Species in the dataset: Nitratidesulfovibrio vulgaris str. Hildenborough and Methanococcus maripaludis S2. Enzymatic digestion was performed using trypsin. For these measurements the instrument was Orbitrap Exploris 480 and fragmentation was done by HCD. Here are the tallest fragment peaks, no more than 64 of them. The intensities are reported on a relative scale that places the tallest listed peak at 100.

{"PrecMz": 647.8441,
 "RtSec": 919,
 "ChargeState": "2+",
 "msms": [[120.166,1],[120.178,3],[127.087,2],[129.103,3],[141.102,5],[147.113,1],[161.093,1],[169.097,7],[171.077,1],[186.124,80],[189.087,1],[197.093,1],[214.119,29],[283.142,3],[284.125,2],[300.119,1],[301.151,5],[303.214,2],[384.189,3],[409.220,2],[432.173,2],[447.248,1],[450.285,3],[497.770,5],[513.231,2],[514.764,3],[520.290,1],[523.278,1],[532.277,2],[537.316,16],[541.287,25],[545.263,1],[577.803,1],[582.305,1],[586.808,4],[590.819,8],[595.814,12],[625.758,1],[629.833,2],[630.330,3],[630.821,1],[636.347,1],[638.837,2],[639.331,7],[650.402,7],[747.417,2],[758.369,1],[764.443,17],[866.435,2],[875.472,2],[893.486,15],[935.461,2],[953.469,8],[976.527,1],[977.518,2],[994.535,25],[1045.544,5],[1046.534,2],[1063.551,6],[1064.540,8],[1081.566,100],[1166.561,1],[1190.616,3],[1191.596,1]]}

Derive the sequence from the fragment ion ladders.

Neutral mass 1293.674 Da (precursor m/z 647.8441, 2+).

y-ion ladder, read starting at the C-terminus, from H2O plus a proton (19.018):
y1 147.113: +128.095 = K
y2 303.214: +156.101 = R
y3 450.285: +147.071 = F
y4 537.316: +87.031 = S
y5 650.402: +113.086 = L/I
y6 764.443: +114.041 = N
y7 893.486: +129.043 = E
y8 994.535: +101.049 = T
y9 1081.566: +87.031 = S
Going from the last y ion to the whole peptide (MH+): 213.11 = tentatively G + R, or N + V, order unknown

b series read N-terminus first; origin at a proton (1.007):
b2 214.119: +213.112 = tentatively G + R, or N + V, order unknown
b3 301.151: +87.032 = S
b? 758.369: +457.218 = a gap (residues unknown)

The steps fix [213.112]STENLSFRK, where a mass stands for residues that they leave open. Mass does not tell L from I, so L stands for either.

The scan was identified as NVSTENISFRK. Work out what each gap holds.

NV weighs 213.111, for the gap of 213.112.
Total: 1293.668 Da calculated, 1293.674 Da from the precursor.

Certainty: very strong, 99%
Peaks accounted for: 129.103 (y1-H2O) | 147.113 (y1) | 161.093 (ST-CO internal) | 171.077 (ST-H2O internal) | 186.124 (a2) | 189.087 (ST internal) | 197.093 (b2-NH3) | 214.119 (b2) | 283.142 (b3-H2O) | 284.125 (b3-NH3) | 301.151 (b3) | 303.214 (y2) | 384.189 (b4-H2O) | 432.173 (STEN internal) | 447.248 (y7++) | 450.285 (y3) | 497.770 (y8++) | 513.231 (b5-H2O) | 520.290 (y4-NH3) | 532.277 (y9-H2O++) | 537.316 (y4) | 541.287 (y9++) | 582.305 (y10-NH3++) | 590.819 (y10++) | 638.837 (precursor-H2O++) | 639.331 (precursor-NH3++) | 650.402 (y5) | 747.417 (y6-NH3) | 758.369 (b7) | 764.443 (y6) | 875.472 (y7-H2O) | 893.486 (y7) | 976.527 (y8-H2O) | 994.535 (y8) | 1063.551 (y9-H2O) | 1064.540 (y9-NH3) | 1081.566 (y9)